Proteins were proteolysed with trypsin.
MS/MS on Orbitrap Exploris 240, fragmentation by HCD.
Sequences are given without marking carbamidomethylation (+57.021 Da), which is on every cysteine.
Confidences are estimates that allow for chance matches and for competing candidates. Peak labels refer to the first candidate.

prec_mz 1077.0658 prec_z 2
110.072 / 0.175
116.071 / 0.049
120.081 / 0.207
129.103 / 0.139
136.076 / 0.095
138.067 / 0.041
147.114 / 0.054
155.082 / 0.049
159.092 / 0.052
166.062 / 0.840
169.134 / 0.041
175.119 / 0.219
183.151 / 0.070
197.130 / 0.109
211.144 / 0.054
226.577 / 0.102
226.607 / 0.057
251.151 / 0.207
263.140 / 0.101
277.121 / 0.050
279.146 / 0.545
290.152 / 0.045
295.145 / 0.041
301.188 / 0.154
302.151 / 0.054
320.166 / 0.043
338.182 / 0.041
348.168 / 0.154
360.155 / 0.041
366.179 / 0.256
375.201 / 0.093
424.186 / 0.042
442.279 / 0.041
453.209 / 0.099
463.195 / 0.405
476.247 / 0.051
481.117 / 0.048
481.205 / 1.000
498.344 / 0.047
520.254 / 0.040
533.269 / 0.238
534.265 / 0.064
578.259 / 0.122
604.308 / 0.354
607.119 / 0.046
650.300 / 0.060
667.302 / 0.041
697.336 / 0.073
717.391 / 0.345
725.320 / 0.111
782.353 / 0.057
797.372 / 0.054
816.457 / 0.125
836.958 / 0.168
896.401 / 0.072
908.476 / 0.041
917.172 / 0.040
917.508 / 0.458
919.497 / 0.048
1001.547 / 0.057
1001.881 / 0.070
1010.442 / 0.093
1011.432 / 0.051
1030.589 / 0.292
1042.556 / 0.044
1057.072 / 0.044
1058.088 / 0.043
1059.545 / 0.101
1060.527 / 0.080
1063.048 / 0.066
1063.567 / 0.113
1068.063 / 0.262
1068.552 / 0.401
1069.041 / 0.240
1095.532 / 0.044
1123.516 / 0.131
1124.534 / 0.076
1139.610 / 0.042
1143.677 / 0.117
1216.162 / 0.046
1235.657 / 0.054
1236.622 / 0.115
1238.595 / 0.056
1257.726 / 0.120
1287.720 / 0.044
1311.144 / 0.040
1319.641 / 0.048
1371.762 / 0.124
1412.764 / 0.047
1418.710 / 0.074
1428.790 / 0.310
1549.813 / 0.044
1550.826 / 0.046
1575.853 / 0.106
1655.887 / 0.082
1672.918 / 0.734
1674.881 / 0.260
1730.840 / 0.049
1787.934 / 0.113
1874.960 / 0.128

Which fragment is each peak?
175.119 = y1 +R, 375.201 = y3 +AE, 476.247 = y4 +T, 533.269 = y5 +G, 604.308 = y6 +A, 717.391 = y7 +I, 816.457 = y8 +V, 917.508 = y9 +T, 1030.589 = y10 +L, 1143.677 = y11 +L, 1257.726 = y12 +N, 1371.762 = y13 +N, 1428.790 = y14 +G, 1575.853 = y15 +F, 1672.918 = y16 +P, 836.958 = y16²⁺, 1787.934 = y17 +D, 1874.960 = y18 +S, 166.062 = b1 +[+27.9949]-H, 279.146 = b2 +L, 366.179 = b3 +S, 481.205 = b4 +D, 578.259 = b5 +P, 725.320 = b6 +F, 782.353 = b7 +G, 896.401 = b8 +N, 1010.442 = b9 +N, 1123.516 = b10 +L, 1549.813 = b14, 1655.887 = y16-NH3, 348.168 = b3-H2O, 463.195 = b4-H2O, 1319.641 = b12-H2O, 1418.710 = b13-H2O, 138.067 = a1, 251.151 = a2, 338.182 = a3, 453.209 = a4, 697.336 = a6, 1095.532 = a10, 1068.063 = prec-H2O²⁺, 1068.552 = prec-NH3²⁺, 302.151 = int. PFG, 360.155 = int. DPF, 110.072 = immonium H, 120.081 = immonium F, 1550.826 = b14 M+1

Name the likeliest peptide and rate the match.
[+27.9949]-HLSDPFGNNLLTVIAGTAER (prob. 90%)